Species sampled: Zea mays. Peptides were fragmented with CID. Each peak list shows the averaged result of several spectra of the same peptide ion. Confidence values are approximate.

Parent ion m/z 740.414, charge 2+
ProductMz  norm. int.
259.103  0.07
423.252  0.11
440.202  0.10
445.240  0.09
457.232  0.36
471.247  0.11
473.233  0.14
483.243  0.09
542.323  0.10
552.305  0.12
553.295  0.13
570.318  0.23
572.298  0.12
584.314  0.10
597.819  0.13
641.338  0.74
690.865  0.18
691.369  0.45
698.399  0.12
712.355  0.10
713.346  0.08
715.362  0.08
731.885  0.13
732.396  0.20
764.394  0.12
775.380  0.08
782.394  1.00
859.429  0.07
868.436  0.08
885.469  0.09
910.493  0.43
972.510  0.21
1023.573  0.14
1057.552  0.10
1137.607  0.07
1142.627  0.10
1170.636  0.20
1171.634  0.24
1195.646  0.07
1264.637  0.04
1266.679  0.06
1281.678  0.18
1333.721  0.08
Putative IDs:
1) VVSGNLKPDFLYK [99%]
Formula: C70H110N16O19
Explained intensity: 75%
Interpreted peaks:
423.252	y3
782.394	y6
1023.573	y8
1137.607	y9
597.819	y10++
1281.678	y11
641.338	y11++
690.865	y12++
457.232	b5
570.318	b6
698.399	b7
910.493	b9
1057.552	b10
1170.636	b11
1333.721	b12
764.394	y6-H2O
1264.637	y11-NH3
440.202	b5-NH3
552.305	b6-H2O
553.295	b6-NH3
542.323	a6
1142.627	a11
731.885	p-NH3++
259.103	internal SGN
473.233	internal PDFL
732.396	p-NH3++ iso1
1171.634	b11 iso1